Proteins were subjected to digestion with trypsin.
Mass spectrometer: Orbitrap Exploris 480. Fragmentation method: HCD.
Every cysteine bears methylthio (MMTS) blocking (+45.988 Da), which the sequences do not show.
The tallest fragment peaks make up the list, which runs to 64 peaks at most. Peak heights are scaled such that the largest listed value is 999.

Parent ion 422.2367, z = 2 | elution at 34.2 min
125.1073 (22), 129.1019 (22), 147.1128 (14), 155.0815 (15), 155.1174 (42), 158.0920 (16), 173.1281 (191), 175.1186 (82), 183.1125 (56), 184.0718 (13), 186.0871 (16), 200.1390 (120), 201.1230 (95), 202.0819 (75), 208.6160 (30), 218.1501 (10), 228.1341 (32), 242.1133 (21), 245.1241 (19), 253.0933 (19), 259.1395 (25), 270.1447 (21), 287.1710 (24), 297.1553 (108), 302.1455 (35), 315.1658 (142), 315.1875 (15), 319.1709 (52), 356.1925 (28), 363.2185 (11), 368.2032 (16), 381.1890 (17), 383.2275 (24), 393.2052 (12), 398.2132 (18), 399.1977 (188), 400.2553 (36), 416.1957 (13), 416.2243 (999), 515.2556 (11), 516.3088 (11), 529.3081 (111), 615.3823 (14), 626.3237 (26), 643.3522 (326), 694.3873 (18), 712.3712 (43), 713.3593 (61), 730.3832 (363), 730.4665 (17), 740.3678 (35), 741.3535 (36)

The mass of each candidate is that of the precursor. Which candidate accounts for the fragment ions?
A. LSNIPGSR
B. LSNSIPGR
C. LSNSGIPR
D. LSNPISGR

Choice A, LSNIPGSR. Count of matched b and y ions: 9 for A, 6 for B, 6 for C and 7 for D.

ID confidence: 0.99
Matched peaks: internal-PG 155.0815, y1-NH3 158.0920, a2 173.1281, y1 175.1186, b2-H2O 183.1125, internal-SN-H2O 184.0718, internal-NI-CO 200.1390, b2 201.1230, internal-SN 202.0819, y4++ 208.6160, internal-NI 228.1341, internal-PGS 242.1133, y2-NH3 245.1241, a3 287.1710, b3-H2O 297.1553, y3-NH3 302.1455, b3 315.1658, y3 319.1709, y4-H2O 398.2132, y4-NH3 399.1977, y4 416.2243, y5 529.3081, y6-NH3 626.3237, y6 643.3522, y7-H2O 712.3712, y7-NH3 713.3593, y7 730.3832